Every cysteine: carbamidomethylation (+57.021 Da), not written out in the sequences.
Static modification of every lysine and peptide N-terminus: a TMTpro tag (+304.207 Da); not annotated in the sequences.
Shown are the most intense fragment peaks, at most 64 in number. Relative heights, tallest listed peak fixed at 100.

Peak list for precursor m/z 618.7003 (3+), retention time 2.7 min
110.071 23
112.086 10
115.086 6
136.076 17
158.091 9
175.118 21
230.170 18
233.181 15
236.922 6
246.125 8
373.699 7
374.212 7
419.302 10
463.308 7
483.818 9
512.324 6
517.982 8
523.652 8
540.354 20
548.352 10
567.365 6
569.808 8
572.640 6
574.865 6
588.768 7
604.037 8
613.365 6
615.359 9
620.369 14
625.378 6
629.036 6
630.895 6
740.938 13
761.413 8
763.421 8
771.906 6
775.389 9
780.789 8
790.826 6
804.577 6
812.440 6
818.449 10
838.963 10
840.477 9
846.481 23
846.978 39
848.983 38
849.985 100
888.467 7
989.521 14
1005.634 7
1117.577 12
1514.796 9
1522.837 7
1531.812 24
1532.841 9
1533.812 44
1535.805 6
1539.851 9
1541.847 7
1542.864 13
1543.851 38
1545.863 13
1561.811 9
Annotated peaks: y1 175.118, y3 374.212, y5 615.359, y6 775.389, y7 888.467, y8 989.521, y9 1117.577, b3^2+ 483.818, b4^2+ 540.354, b5^2+ 620.369, b7^2+ 740.938, b9^2+ 840.477, y1-NH3 158.091, imm(R-NH3) 112.086
ID: KQTLCLQAQR
Confidence in the match: near certain
Modified residues: only the fixed ones
Molecular formula: C67[13C]14H142N20[15N]4O22S
Theoretical neutral mass: 1853.0802 Da
Matched intensity: 19%
Backbone bonds with an ion: 7 of 9
Protein match: WASH complex subunit 2A (WASHC2A, Q641Q2)
Position in protein: 590-599
Protein's organism: Homo sapiens
Measured neutral mass: 1853.079 Da

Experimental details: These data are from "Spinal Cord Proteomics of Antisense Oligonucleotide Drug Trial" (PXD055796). The sample comes from Homo sapiens. Sample conditions: run type: fraction series; material: spinal cord tissue; extract: high-pH reversed-phase peptide fraction; fraction: 23. Proteolysis: trypsin. Acquisition details: instrument Orbitrap Astral, fragmentation HCD.